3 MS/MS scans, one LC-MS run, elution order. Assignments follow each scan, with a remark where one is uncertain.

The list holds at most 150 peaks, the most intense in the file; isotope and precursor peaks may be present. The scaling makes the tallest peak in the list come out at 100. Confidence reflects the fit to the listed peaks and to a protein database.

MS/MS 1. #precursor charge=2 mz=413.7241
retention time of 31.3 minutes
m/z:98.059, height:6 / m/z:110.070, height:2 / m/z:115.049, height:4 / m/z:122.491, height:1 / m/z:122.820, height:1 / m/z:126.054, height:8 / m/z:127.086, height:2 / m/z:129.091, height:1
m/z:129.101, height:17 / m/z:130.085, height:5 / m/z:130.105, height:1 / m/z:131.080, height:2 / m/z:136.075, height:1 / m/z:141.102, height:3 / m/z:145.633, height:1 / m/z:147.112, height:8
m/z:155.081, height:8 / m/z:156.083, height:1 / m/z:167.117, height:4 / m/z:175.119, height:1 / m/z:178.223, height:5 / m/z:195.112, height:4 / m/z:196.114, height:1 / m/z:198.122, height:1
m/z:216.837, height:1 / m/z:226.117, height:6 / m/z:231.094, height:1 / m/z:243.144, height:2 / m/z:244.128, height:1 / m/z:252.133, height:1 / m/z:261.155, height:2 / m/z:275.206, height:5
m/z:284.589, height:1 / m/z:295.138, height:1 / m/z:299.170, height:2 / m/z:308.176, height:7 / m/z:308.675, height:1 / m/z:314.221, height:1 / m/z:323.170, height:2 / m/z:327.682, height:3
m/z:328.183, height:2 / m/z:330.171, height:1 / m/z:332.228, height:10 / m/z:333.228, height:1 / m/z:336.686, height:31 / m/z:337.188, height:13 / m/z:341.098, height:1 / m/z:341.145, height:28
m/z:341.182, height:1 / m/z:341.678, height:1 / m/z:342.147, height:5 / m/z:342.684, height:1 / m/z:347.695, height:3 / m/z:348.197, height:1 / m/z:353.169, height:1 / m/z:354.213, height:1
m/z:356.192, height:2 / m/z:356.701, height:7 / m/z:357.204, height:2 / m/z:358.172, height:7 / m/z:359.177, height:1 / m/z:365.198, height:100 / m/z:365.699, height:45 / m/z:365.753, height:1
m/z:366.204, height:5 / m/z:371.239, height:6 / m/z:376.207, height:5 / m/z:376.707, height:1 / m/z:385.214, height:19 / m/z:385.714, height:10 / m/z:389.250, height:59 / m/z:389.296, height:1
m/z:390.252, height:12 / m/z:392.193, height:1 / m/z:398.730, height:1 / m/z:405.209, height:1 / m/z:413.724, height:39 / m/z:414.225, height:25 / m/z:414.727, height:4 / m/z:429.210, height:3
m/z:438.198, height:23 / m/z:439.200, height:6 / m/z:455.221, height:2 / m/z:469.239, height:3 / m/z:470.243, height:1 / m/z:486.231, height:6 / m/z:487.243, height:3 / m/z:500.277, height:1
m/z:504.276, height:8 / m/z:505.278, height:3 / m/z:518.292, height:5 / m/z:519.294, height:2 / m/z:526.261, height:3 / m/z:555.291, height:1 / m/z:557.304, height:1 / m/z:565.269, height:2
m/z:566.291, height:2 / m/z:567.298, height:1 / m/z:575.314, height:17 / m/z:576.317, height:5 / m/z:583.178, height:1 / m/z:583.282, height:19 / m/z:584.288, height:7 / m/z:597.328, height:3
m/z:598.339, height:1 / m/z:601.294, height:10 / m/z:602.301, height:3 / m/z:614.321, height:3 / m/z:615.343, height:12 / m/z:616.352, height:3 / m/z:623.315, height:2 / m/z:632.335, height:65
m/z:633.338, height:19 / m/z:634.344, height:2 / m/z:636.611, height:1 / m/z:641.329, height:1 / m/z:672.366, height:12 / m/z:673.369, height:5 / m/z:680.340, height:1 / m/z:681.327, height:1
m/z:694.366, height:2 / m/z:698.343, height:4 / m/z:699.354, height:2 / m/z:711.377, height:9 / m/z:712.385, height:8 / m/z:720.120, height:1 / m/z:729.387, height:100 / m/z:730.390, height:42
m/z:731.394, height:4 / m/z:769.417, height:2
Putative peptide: PPGADK(gg)K
Estimated probability: 95%
Mods: a diglycine remnant of ubiquitin on K6; Theoretical neutral mass: 825.4345 Da; Cleavage: one end was not made by the enzyme
Peak labels:
mz,ion
127.09,internal-PG-CO
129.10,y1-H2O
130.09,y1-NH3
130.11,y1-H2O M+1
147.11,y1
155.08,internal-PG
156.08,internal-PG M+1
167.12,a2
195.11,b2
196.11,b2 M+1
226.12,internal-PGA
252.13,b3
323.17,b4
341.15,internal-PGAD
342.15,internal-PGAD M+1
356.19,y6-H2O++
358.17,internal-DK(gg)
359.18,internal-DK(gg) M+1
365.20,y6++
365.70,y6++ M+1
366.20,y6++ M+2
371.24,y2-H2O
389.25,y2
390.25,y2 M+1
405.21,parent-NH3++
413.72,parent++
414.23,parent++ M+1
414.73,parent++ M+2
429.21,internal-ADK(gg)
438.20,b5
439.20,b5 M+1
486.23,internal-GADK(gg)
504.28,y3
505.28,y3 M+1
557.30,y4-H2O
575.31,y4
576.32,y4 M+1
583.28,internal-PGADK(gg)
584.29,internal-PGADK(gg) M+1
614.32,y5-H2O
632.34,y5
633.34,y5 M+1
634.34,y5 M+2
680.34,b6
711.38,y6-H2O
712.39,y6-H2O M+1
729.39,y6
730.39,y6 M+1
731.39,y6 M+2

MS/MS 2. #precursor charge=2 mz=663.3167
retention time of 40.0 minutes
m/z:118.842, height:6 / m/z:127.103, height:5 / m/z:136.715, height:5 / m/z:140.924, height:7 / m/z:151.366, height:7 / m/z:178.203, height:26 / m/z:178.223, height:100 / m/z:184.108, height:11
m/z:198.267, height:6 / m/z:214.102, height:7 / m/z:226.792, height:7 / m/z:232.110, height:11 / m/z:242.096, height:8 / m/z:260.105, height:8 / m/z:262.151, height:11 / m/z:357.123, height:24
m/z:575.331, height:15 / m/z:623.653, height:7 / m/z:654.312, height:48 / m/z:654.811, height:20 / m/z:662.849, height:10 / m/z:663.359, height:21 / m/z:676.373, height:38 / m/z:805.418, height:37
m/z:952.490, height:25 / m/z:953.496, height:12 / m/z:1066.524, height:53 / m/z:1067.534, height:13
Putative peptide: QMNFETAK(gg)SR
Estimated probability: 99%
Mods: a diglycine remnant of ubiquitin on K8; Theoretical neutral mass: 1324.6194 Da; Cleavage: one end was not made by the enzyme
Peak labels:
mz,ion
232.11,a2
242.10,b2-H2O
260.11,b2
262.15,y2
357.12,b3-NH3
575.33,y4
654.31,parent-H2O++
654.81,parent-H2O++ M+1
676.37,y5
805.42,y6
952.49,y7
953.50,y7 M+1
1066.52,y8
1067.53,y8 M+1

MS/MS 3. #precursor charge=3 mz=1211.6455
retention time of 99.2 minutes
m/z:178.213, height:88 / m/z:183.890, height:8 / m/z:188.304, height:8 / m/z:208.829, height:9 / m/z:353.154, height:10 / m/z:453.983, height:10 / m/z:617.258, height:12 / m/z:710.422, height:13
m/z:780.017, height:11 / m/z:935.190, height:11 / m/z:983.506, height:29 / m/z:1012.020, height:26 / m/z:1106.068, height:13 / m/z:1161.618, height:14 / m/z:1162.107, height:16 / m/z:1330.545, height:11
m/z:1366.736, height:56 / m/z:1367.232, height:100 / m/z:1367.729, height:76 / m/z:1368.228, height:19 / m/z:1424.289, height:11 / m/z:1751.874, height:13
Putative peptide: SLLETNEIPSLILWGPPGC(cam)GKTTLAHIIASNSK(gg) via the M+1 peak
Estimated probability: 40%
Not ruled out: SLLETNEIPSLILWGPPGC(cam)GK(gg)TTLAHIIASNSK via the M+1 peak - 20%
Same sequence; the site is what is uncertain.
Peak labels, assuming the first:
mz,ion
710.42,internal-PSLILW
983.51,y18++
1012.02,y19++
1161.62,y21++
1366.74,y25++
1367.23,y25++ M+1
1367.73,y25++ M+2
1368.23,y25++ M+3

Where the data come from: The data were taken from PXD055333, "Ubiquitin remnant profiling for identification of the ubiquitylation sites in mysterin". The sample originates from Homo sapiens. Recorded for this sample: strain: HEK293T; material: cells; genotype: mysterin RING finger mutant (H4014N) overexpression; extract: K-ε-GG ubiquitin remnant peptide enrichment. The digesting enzyme was trypsin. Mass spectrometer: Orbitrap Fusion Lumos. Fragmentation method: HCD.